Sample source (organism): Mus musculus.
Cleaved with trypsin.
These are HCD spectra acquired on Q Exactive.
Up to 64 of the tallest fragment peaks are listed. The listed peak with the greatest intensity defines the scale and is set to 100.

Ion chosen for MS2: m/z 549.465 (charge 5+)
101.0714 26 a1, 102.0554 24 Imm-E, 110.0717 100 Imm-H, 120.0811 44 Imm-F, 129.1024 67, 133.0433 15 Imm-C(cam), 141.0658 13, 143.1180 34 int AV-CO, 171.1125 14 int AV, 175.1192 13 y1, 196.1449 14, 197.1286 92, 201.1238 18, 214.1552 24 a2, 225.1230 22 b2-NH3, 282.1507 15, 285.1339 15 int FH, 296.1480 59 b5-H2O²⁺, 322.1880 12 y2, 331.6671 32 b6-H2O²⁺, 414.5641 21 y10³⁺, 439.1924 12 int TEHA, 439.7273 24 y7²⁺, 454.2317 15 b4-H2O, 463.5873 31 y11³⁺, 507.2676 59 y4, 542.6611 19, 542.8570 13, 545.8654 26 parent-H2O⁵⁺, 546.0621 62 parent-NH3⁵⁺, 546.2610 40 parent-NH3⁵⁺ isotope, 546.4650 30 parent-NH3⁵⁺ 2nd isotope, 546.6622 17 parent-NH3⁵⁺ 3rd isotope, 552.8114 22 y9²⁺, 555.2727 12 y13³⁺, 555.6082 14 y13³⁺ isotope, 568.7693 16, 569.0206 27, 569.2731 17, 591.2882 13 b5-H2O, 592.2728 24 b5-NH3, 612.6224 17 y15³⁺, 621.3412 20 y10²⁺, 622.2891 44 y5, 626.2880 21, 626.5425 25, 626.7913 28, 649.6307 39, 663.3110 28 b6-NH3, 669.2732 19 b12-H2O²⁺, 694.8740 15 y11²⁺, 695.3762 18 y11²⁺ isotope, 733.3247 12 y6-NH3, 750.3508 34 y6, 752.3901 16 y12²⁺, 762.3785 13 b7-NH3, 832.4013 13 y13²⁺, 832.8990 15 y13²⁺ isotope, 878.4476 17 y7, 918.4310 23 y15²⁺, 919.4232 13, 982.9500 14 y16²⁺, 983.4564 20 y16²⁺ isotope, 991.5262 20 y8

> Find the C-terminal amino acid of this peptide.
It is arginine (R).

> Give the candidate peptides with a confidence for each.
QLTEHAVEGDC[Carbamidomethyl]DFHILKQDGQFR (prob. 99%)